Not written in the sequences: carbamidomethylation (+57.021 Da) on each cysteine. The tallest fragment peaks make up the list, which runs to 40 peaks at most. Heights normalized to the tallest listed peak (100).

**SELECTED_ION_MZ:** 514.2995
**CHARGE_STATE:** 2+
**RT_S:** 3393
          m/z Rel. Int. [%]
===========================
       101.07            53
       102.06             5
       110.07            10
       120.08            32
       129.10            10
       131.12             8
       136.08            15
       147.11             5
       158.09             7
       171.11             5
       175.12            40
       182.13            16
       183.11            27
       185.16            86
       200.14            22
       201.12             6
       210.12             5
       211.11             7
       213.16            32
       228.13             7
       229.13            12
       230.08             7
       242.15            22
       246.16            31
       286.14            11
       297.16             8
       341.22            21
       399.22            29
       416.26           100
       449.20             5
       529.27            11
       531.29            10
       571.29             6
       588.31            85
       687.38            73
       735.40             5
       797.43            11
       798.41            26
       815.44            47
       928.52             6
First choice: VLQVGDGIAR, confident, 99%
Elemental formula: C44H78N14O14
Theoretical neutral mass: 1026.5822 Da
Share of listed intensity explained: 81%
Cleavages seen: 8 of 9
Protein: ATP synthase subunit alpha, chloroplastic (atpA, P56757)
Peptide ends: one end was not made by the enzyme
Fragment assignments:
416.26,y4
185.16,a2
588.31,y6
687.38,y7
101.07,immonium Q
815.44,y8
175.12,y1
213.16,b2
246.16,y2
399.22,y8-H2O++
798.41,y8-NH3
242.15,internal LQ
200.14,internal QV-CO
341.22,b3
229.13,y2-NH3
286.14,internal DGI
797.43,y8-H2O
531.29,y5
158.09,y1-NH3
228.13,internal QV
230.08,internal GDG
571.29,y6-NH3
928.52,y9
171.11,internal GI

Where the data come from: Taxonomy: Arabidopsis thaliana. Cleavage enzyme: trypsin. Spectra were recorded on Q Exactive Plus using HCD fragmentation.